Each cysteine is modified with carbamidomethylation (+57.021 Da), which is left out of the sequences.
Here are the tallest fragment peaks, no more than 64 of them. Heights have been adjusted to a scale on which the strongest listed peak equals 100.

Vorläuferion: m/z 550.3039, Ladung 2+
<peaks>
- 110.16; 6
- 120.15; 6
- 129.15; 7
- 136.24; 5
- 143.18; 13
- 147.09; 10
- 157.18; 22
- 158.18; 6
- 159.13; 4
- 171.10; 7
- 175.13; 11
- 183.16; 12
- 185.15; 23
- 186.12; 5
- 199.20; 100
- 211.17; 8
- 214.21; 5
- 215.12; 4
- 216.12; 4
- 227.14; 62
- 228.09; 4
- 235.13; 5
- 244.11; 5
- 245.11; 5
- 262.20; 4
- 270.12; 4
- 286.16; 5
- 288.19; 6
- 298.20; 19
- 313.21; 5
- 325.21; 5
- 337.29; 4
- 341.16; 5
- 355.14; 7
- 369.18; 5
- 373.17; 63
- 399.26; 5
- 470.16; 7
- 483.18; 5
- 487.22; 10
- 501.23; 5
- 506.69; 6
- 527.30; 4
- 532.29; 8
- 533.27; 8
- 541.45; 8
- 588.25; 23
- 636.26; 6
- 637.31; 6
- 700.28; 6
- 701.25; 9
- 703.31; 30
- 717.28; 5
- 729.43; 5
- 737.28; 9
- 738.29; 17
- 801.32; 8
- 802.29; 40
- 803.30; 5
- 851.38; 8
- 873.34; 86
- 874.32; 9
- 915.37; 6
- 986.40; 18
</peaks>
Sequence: ILAVDTNPEK 0.99
Modifications: none
Chemical formula: C48H82N12O17
Explained intensity: 61%
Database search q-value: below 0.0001
Observed mass: 1098.593 Da
Order taken from the database: P8-E9
Assigned peaks: 129.15 = y(1)-H2O, 147.09 = y(1), 199.20 = a(2), 227.14 = b(2), 270.12 = a(3), 298.20 = b(3), 355.14 = y(3)-H2O, 369.18 = a(4), 373.17 = y(3), 470.16 = y(4)-NH3, 487.22 = y(4), 588.25 = y(5), 703.31 = y(6), 802.29 = y(7), 803.30 = y(7) 13C, 873.34 = y(8), 874.32 = y(8) 13C, 986.40 = y(9)

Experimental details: Proteins were proteolysed with trypsin. Analysis was carried out on Orbitrap Fusion Lumos. Expect fragment mass errors of up to 0.5 m/z.